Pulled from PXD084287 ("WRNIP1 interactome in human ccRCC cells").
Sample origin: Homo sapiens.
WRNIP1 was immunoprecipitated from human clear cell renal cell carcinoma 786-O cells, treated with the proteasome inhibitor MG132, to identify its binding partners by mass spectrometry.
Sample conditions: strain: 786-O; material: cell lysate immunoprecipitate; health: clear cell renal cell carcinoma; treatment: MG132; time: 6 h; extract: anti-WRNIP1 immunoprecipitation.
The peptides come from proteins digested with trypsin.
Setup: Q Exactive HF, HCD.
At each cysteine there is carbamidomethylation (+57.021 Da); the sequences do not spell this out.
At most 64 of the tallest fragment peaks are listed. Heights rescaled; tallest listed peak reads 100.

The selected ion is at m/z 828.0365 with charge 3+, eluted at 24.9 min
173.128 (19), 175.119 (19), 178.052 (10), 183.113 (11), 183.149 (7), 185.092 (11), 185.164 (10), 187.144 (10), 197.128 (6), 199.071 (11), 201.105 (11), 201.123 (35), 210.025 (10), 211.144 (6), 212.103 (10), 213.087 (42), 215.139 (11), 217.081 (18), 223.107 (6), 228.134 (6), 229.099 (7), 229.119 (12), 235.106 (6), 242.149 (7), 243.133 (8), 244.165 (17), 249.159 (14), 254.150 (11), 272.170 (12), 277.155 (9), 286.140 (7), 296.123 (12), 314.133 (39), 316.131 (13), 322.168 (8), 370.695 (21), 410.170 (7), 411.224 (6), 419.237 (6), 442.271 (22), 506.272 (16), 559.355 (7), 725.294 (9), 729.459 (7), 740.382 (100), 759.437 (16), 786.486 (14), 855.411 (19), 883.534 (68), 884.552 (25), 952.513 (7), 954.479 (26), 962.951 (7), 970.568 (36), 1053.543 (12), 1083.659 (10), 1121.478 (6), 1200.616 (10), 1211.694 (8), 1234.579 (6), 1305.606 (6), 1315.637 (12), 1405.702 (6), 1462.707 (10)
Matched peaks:
mz,ion
175.12,y1 +R
272.17,y2 +P
419.24,y3 +F
506.27,y4 +S
322.17,y5(2+) +H
740.38,y6 +P
370.70,y6(2+)
855.41,y7 +D
954.48,y8 +V
1053.54,y9 +V
1200.62,y10 +F
1315.64,y11 +D
1462.71,y12 +F
962.95,y16(2+)
217.08,a2
314.13,a3
316.13,int PMS
410.17,int FFD
411.22,int VVDP
725.29,int PMSFFD
Interpretation: EDPDTPMSFFDFVVDPHSFPR
Posterior probability: 99%
Chemical formula: C114H156N26O35S; Monoisotopic mass: 2481.0947 Da; Mass error: -2.8 ppm; Share of listed intensity explained: 39%; Bonds covered: 13 of 20; Protein: Non-structural maintenance of chromosomes element 4 homolog A (NSMCE4A, Q9NXX6); Taxon: Homo sapiens